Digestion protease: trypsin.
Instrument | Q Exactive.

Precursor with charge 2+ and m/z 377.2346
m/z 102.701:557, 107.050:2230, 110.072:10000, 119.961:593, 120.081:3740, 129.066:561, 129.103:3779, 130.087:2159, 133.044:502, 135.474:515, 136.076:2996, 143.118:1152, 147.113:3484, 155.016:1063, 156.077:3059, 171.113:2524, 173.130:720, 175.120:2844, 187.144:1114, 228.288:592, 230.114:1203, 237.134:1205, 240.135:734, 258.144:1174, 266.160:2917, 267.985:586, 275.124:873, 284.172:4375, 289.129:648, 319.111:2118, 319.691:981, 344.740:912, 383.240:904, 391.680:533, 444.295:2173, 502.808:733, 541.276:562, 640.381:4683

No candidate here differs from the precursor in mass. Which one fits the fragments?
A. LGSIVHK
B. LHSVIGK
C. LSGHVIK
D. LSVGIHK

LGSIVHK, listed as A. The b and y ion matches total 6 for A, 2 for B, 3 for C and 3 for D.

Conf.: 0.98
Ions assigned: 110.072 (imm(H)), 129.103 (y1-H2O), 130.087 (y1-NH3), 143.118 (a2), 147.113 (y1), 171.113 (b2), 237.134 (internal VH), 240.135 (b3-H2O), 258.144 (b3), 266.160 (y2-H2O), 284.172 (y2), 383.240 (y3), 640.381 (y6)